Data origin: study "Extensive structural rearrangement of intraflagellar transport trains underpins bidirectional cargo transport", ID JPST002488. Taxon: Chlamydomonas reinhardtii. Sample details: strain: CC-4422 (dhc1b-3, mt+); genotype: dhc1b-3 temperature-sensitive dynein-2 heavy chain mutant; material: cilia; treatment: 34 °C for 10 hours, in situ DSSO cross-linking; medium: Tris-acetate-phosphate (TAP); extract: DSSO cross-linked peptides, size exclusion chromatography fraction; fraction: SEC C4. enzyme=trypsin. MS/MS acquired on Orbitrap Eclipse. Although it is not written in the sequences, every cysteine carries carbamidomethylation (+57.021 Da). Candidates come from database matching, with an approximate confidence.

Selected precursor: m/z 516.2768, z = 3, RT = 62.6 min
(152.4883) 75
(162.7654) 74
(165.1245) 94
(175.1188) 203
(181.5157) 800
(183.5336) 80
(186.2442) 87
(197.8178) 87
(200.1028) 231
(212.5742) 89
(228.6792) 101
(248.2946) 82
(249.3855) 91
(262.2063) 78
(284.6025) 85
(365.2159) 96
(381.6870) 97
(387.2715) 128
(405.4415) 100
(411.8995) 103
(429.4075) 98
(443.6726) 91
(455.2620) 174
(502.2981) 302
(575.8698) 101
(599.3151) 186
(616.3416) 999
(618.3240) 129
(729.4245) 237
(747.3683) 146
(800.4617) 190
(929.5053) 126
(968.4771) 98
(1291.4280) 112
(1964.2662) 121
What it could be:
  AQIAAYEAINDLVR 0.99
Elemental formula: C68H111N19O22 | Calculated monoisotopic mass: 1545.8151 Da | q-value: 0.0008 | Protein: Importin N-terminal domain-containing protein (CHLRE_01g034000v5, A0A2K3E702) | Location: 526-539 | Observed mass: 1545.809 Da | Stretches of unproven order: A1-Q2, I3-A5, L12-V13
Fragment annotation: 175.12 y1+ +R | 387.27 y3+ +LV | 502.30 y4+ +D | 616.34 y5+ +N | 729.42 y6+ +I | 365.22 y6++ | 800.46 y7+ +A | 929.51 y8+ +E | 200.10 b2+ +AQ | 455.26 b5+ +IAA | 618.32 b6+ +Y | 747.37 b7+ +E | 599.32 y5-NH3+